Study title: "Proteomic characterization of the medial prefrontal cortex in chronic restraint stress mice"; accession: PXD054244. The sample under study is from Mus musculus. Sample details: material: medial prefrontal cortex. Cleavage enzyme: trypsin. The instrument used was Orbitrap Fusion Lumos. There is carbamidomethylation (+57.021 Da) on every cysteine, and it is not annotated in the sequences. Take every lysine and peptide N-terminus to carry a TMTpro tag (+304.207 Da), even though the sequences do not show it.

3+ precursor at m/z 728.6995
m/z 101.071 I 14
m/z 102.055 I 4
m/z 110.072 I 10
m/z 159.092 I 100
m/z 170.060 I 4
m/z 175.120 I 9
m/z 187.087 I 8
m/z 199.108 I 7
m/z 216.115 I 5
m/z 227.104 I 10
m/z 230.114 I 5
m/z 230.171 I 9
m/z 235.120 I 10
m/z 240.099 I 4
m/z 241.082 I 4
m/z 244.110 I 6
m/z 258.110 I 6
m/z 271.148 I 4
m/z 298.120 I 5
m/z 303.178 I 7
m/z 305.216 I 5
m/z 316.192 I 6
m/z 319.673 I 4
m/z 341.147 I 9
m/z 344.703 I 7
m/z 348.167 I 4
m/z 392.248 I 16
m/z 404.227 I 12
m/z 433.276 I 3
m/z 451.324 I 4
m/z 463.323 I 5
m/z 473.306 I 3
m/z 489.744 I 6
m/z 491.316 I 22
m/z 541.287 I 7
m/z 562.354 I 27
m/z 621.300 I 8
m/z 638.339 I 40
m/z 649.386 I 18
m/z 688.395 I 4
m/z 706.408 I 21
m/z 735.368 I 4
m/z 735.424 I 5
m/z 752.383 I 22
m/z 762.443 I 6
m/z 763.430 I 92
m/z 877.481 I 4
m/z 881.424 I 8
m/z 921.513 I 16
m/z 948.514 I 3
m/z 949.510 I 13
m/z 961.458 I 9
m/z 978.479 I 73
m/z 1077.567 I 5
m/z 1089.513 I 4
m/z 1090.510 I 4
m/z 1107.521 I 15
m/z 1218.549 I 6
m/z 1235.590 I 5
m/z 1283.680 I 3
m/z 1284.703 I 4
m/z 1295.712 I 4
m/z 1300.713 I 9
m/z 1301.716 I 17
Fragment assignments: 175.120 -> y1, 303.178 -> y2, 404.227 -> y3, 541.287 -> y4, 271.148 -> y4++, 638.339 -> y5, 319.673 -> y5++, 752.383 -> y6, 881.424 -> y7, 978.479 -> y8, 489.744 -> y8++, 1107.521 -> y9, 1235.590 -> y10, 392.248 -> b1, 491.316 -> b2, 562.354 -> b3, 649.386 -> b4, 706.408 -> b5, 763.430 -> b6, 949.510 -> b7, 1077.567 -> b8, 961.458 -> y8-NH3, 1089.513 -> y9-H2O, 1218.549 -> y10-NH3, 473.306 -> b2-H2O, 688.395 -> b5-H2O, 463.323 -> a2, 921.513 -> a7, 199.108 -> EP-CO internal, 216.115 -> GW-CO internal, 227.104 -> EP internal, 230.114 -> TQ internal, 235.120 -> PH internal, 240.099 -> QE-H2O internal, 244.110 -> GW internal, 258.110 -> QE internal, 341.147 -> PEN internal, 101.071 -> imm. Q, 102.055 -> imm. E, 110.072 -> imm. H, 159.092 -> imm. W, 305.216 -> tag ion, 1090.510 -> y9-H2O M+1
Candidate: SVASGGWQEPENPHTQR
Conf.: high
Next best: none
Mods: only the fixed ones; Monoisotopic mass: 2183.0680 Da; Explained intensity: 85%; Protein match: Dynactin subunit 4 (Dctn4, Q8CBY8); Protein's organism: Mus musculus; Neutral mass: 2183.077 Da; Order not fixed by the main ion series: none